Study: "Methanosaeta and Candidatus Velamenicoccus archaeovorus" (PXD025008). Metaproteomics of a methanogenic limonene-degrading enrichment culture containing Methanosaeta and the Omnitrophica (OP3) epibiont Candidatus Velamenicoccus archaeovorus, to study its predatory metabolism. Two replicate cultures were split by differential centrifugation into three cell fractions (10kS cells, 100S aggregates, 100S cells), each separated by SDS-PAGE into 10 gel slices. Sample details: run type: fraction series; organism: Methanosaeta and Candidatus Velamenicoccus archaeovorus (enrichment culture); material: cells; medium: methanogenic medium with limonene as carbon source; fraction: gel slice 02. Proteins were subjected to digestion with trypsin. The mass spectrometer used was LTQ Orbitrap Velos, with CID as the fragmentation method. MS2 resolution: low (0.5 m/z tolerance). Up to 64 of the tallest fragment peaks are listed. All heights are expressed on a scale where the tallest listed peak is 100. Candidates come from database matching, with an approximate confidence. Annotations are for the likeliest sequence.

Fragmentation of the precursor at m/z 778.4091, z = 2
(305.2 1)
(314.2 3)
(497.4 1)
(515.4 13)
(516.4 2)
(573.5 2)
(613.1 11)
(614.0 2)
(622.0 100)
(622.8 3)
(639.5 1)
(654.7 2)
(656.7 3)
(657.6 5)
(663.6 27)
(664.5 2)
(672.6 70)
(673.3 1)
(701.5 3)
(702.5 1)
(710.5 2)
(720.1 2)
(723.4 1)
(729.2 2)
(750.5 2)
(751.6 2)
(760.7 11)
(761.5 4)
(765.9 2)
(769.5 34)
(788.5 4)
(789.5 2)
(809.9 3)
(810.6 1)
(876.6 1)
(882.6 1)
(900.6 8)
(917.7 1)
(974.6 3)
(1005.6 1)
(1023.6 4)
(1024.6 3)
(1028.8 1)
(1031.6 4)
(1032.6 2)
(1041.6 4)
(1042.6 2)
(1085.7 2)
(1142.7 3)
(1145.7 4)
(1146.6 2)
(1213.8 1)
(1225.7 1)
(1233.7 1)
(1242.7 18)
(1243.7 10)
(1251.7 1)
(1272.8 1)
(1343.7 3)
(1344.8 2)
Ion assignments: 515.4 y(5), 701.5 y(6) +W, 788.5 y(7) +S, 974.6 y(9) +GE, 1031.6 y(10) +G, 1145.7 y(11) +N, 1242.7 y(12) +P, 622.0 y(12)++, 1343.7 y(13) +T, 672.6 y(13)++, 314.2 b(3) +VLT, 1041.6 b(10), 1251.7 b(12) +PI, 900.6 y(8)-NH3, 613.1 y(12)-H2O++, 663.6 y(13)-H2O++, 1023.6 b(10)-H2O, 769.5 parent-H2O++, 702.5 y(6) isotope, 789.5 y(7) isotope, 1032.6 y(10) isotope, 1042.6 b(10) isotope, 1146.6 y(11) isotope, 1243.7 y(12) isotope, 1344.8 y(13) isotope
What it could be:
1. VLTPNGGESWPIGTK: secure, 99%
Modified residues: none; Molecular formula: C70H110N18O22; Explained intensity: 82%; Bond coverage: 9 of 14; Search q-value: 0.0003; Order not shown by the fragments: V1-L2, G7-E8, P11-I12, G13-K15